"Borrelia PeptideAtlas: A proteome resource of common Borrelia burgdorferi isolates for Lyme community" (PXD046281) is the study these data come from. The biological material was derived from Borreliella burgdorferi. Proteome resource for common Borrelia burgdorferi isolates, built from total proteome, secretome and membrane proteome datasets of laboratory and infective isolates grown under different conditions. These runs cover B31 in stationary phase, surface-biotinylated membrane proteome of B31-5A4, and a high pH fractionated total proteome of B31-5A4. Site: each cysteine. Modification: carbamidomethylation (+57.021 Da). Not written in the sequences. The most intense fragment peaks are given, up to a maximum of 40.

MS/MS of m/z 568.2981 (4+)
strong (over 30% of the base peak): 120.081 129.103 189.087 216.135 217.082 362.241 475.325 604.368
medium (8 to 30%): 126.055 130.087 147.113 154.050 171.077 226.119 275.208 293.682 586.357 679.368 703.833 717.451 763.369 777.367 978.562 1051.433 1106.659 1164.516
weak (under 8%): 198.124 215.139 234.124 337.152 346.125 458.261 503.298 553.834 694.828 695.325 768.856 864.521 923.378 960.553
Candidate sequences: no reliable match
Measured neutral mass: 2269.163 Da